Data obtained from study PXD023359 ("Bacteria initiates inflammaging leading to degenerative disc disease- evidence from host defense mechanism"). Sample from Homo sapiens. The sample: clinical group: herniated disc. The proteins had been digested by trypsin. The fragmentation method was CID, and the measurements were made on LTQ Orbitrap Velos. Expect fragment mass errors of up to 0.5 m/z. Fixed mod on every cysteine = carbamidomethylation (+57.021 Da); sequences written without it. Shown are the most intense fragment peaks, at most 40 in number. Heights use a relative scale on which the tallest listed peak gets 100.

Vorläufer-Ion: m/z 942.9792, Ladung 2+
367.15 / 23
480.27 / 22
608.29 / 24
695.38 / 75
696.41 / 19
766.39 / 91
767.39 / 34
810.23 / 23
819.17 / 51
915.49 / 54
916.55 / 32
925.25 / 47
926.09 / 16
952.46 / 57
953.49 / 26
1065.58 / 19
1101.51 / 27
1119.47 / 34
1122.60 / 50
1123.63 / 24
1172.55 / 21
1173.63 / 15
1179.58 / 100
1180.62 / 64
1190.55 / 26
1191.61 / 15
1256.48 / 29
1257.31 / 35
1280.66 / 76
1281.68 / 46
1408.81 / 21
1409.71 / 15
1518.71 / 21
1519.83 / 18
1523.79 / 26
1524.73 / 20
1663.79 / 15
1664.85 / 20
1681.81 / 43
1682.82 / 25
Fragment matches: 1065.58 (b8-H2O); 1280.66 (y10); 1281.68 (y10+i); 1408.81 (y11); 1409.71 (y11+i)
Peptide call: YLAEKYEWDVAE(me)ARK (outside chance, 15%); alternatively TCPQMSGELPRVRPTR (outside chance, 10%); alternatively YLAEKYE(me)WDVAEARK (outside chance, 10%); alternatively YLAEKYEWD(me)VAEARK (outside chance, 5%); alternatively anything else (uncertain, 60%)
Precursor neutral mass: 1883.944 Da